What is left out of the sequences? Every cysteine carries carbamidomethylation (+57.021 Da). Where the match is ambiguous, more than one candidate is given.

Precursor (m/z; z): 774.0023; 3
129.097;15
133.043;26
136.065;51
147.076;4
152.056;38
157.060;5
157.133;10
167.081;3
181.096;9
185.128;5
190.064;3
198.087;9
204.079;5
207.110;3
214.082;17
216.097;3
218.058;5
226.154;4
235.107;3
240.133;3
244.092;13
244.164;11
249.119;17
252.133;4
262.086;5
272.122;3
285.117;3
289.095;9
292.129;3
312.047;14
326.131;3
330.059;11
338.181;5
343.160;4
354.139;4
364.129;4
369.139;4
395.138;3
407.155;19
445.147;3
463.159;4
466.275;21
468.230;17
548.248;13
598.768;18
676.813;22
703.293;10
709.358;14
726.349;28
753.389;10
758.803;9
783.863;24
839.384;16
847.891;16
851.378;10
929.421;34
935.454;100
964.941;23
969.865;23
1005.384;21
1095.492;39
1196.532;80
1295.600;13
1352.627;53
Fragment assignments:
935.454,y7
1196.532,y9
1352.627,y11
1095.492,y8
929.421,y15^2+
726.349,y12^2+
133.043,immonium C(cam)
783.863,y13^2+
964.941,y16^2+
676.813,y11^2+
466.275,y3
407.155,int(YQD)
598.768,y9^2+
468.230,y7^2+
214.082,b3-H2O
847.891,y14^2+
839.384,y14-NH3^2+
709.358,y5
548.248,y8^2+
1295.600,y10
244.092,int(QD)
289.095,int(GCA)
157.060,b2-H2O
218.058,int(GC)
338.181,y2
262.086,int(TC)
147.076,a2
463.159,b5
343.160,int(QDV)
292.129,int(YQ)
445.147,b5-H2O
272.122,int(DVG)
207.110,int(AY-CO)
395.138,int(CAY)
216.097,int(QD-CO)
190.064,int(GC-CO)
235.107,int(AY)
What it could be:
  SSGCAYQDVGVTCPEQDKYR [firm]
Elemental formula: C95H146N28O36S2 | Precursor error: -1.9 ppm | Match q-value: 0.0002 | Taxon: Homo sapiens | Order not fixed by the main ion series: S1-C4, P14-E15, Q16-D17, Y19-R20

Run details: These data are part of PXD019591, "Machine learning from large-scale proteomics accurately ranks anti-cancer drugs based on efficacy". Sample: Homo sapiens. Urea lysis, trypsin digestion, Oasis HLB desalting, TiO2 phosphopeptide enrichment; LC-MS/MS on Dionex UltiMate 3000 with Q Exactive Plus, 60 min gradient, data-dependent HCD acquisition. Recorded for this sample: material: cancer cell line. Proteolysis: trypsin. Note that the instrument was Q Exactive Plus.